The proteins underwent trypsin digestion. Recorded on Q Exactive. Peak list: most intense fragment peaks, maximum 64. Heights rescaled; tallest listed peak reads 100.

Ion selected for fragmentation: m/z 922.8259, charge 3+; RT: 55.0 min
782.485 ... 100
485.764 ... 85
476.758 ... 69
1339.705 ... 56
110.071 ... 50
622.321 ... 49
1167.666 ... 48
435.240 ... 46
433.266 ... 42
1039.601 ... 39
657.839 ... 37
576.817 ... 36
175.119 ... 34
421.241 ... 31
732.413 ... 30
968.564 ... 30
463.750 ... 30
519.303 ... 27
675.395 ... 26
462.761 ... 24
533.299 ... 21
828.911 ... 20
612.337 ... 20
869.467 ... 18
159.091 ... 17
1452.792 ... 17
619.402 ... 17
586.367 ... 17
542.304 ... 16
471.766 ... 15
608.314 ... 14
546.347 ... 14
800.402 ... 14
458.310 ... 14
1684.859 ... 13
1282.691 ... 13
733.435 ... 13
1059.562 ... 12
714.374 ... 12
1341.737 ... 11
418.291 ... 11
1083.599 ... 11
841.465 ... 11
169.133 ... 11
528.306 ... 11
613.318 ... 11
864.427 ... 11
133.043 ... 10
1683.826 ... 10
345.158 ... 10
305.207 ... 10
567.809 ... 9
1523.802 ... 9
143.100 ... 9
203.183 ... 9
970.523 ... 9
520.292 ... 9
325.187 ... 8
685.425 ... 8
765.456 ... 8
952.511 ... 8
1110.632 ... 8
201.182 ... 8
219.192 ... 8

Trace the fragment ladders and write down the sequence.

The precursor ion (m/z 922.8259, charge 3+) has a neutral mass of 2765.456 Da.

y ladder from the C-terminus, baseline water + proton = 19.018:
y1 175.119: +156.101 = R
y? 458.310: +283.191 = a stretch that the mass alone does not identify
y? 586.367: +128.057 = Q
y? 685.425: +99.058 = V
y? 782.485: +97.060 = P
y? 968.564: +186.079 = W
y? 1039.601: +71.037 = A
y? 1110.632: +71.031 = A
y? 1167.666: +57.034 = G
y? 1282.691: +115.025 = D
y? 1339.705: +57.014 = G
y? 1452.792: +113.087 = L/I
MH+ - last y ion: 1313.67 = a stretch that the mass alone does not identify

b series, N-terminal residue first, counted from a proton (1.007):
b1 433.266: +432.259 = Q with the terminal +304.21
b2 546.347: +113.081 = L/I
b3 675.395: +129.048 = E
b4 732.413: +57.018 = G
b5 869.467: +137.054 = H
b6 970.523: +101.056 = T
b7 1083.599: +113.076 = L/I

b 1083.599 plus y 1452.792 differs from the neutral mass plus two protons by 231.08 = a gap that fits A + C(+57.02) (order open)

Together the steps give [iTRAQ8plex]-QLEGHTL[gap 231.08]LGDGAAWPVQ[gap 283.191]R, with each open stretch written as its mass. Mass does not tell L from I, so L stands for either.

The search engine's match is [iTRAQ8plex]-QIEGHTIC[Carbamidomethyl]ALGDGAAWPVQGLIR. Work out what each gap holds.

231.08: C[Carbamidomethyl]A, 231.068 by calculation
283.191: GLI, 283.190 by calculation
The whole peptide comes to 2765.459 Da, against 2765.456 measured.

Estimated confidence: confident
Peak identities:
immonium H: 110.071
immonium C(cam): 133.043
immonium W: 159.091
y1: 175.119
internal PVQ: 325.187
internal IC[Carbamidomethyl]A: 345.158
b1: 433.266
b5++: 435.240
y4: 458.310
b6-H2O++: 476.758
b6++: 485.764
b7-H2O++: 533.299
b7++: 542.304
b2: 546.347
y5: 586.367
b8-H2O++: 613.318
b8++: 622.321
b9++: 657.839
b3: 675.395
y6: 685.425
b10++: 714.374
b4: 732.413
y7-NH3: 765.456
y7: 782.485
b12++: 800.402
b13++: 828.911
b14++: 864.427
b5: 869.467
b6-H2O: 952.511
y8: 968.564
b6: 970.523
y9: 1039.601
b7: 1083.599
y10: 1110.632
y11: 1167.666
y12: 1282.691
y13: 1339.705
y14: 1452.792
y15: 1523.802
y16: 1683.826